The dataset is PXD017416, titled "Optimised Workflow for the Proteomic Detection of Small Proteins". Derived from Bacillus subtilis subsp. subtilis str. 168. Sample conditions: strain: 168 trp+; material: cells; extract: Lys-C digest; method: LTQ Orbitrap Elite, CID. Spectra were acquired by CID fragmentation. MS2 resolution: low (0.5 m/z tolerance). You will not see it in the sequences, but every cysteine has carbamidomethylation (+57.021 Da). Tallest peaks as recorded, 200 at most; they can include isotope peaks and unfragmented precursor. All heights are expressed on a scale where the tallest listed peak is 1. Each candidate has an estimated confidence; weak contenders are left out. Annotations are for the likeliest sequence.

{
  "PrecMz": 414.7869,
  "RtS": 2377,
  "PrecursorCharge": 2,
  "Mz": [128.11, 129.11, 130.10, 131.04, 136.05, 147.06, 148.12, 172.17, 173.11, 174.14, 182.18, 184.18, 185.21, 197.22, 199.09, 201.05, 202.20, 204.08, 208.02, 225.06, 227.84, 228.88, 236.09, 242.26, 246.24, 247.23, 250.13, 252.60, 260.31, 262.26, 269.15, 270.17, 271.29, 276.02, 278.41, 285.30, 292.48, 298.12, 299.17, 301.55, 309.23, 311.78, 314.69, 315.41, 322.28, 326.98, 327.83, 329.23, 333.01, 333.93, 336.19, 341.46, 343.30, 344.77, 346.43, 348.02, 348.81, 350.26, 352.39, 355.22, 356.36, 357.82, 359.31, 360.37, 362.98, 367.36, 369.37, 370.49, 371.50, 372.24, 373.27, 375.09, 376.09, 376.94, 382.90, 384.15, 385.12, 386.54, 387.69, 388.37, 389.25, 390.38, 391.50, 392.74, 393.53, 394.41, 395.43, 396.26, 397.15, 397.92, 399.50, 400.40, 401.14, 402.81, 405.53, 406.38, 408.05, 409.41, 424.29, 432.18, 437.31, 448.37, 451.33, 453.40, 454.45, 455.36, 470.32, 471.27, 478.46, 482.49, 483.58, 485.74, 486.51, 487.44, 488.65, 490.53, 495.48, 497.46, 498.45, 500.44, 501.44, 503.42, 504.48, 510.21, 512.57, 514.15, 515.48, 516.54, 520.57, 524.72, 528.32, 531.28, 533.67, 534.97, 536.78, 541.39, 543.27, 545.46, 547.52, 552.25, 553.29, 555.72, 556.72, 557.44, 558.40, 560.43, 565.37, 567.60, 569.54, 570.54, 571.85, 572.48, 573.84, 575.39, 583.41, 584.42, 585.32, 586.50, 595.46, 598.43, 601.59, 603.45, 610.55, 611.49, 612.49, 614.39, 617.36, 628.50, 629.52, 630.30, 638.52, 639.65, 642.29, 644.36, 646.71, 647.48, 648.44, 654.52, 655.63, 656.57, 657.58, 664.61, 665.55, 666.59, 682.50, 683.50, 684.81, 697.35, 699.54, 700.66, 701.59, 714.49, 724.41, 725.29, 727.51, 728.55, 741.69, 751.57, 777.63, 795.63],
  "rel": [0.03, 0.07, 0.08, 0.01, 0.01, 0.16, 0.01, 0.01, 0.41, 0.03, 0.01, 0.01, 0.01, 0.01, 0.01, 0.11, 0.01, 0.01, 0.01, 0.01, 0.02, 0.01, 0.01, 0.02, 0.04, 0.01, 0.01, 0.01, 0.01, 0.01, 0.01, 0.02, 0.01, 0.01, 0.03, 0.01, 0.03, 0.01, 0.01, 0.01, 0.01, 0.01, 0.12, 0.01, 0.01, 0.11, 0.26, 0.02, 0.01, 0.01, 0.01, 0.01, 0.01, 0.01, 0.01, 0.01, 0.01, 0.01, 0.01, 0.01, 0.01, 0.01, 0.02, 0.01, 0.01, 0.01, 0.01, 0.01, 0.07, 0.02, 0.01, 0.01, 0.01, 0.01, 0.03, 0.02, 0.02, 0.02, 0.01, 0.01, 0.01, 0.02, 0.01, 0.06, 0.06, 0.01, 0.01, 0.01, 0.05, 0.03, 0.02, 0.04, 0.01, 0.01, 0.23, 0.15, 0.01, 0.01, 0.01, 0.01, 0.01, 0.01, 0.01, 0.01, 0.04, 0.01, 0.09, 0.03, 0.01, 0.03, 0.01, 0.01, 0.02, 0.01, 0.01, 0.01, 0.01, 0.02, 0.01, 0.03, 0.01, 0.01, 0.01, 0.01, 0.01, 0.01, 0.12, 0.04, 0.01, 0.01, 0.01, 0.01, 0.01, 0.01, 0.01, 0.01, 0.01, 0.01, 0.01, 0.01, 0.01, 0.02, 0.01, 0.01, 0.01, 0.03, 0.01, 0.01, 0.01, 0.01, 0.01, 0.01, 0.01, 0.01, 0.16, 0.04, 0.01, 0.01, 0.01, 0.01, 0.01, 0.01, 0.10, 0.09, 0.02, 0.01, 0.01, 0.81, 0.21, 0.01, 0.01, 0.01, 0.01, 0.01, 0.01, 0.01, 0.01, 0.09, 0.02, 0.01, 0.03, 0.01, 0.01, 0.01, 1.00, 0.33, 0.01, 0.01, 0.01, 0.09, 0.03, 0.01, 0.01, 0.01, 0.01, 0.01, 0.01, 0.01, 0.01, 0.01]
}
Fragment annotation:
mz,ion
147.06,y1
246.24,y2
359.31,y3
515.48,y4
628.50,y5
314.69,y5(2+)
371.50,y6(2+)
201.05,b2
470.32,b4
583.41,b5
682.50,b6
129.11,y1-H2O
130.10,y1-NH3
173.11,a2
654.52,a6
360.37,y3 isotope
471.27,b4 isotope
516.54,y4 isotope
584.42,b5 isotope
629.52,y5 isotope
683.50,b6 isotope
First choice: SILRLVK [0.99]
Mods: none
Molecular formula: C38H73N11O9
Share of listed intensity explained: 58%
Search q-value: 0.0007
Taxon: Bacillus subtilis
Observed mass: 827.559 Da
Residues the ladder does not order: none